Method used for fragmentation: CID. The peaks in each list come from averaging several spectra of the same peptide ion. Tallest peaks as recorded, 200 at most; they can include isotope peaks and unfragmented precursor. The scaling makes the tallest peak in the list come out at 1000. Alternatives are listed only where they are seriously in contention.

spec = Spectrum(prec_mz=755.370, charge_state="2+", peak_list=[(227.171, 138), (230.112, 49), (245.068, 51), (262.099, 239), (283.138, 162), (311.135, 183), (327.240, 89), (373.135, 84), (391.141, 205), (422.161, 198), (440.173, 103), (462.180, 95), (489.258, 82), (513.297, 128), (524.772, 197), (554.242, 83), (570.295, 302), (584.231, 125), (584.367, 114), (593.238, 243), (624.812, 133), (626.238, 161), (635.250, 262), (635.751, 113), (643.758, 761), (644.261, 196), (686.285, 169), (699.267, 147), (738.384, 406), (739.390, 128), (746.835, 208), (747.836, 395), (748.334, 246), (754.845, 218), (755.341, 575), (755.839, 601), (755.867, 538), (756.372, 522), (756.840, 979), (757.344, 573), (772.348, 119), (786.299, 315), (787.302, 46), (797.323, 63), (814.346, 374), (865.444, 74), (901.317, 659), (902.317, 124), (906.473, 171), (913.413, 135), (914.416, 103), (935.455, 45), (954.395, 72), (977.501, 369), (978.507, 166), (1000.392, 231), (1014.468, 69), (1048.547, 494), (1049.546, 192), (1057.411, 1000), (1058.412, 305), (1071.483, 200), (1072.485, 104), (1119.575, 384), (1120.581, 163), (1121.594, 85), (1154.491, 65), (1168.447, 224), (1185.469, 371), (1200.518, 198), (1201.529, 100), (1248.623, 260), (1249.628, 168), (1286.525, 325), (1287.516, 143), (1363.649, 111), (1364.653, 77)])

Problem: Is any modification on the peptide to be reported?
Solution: Nope.

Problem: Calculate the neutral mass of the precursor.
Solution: Multiplying (m/z − 1.00728) by 2 gives a neutral mass of 1508.725 Da.

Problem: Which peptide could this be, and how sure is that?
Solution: IFTAHPAPAAAAEDQ
Conf.: 0.99
Other possibilities: none found

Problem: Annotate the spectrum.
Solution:
262.10	y2
391.14	y3
462.18	y4
772.35	y8
570.30	b5
738.38	b7
906.47	b9
977.50	b10
489.26	b10(2+)
1048.55	b11
524.77	b11(2+)
1119.58	b12
1248.62	b13
624.81	b13(2+)
1363.65	b14
245.07	y2-NH3
373.14	y3-H2O
746.84	parent-NH3(2+)
739.39	b7 M+1
978.51	b10 M+1
1049.55	b11 M+1
1120.58	b12 M+1
1121.59	b12 M+2
1249.63	b13 M+1
1364.65	b14 M+1

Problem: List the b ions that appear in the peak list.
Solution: b5, b7, b9, b10, b11, b12, b13 and b14.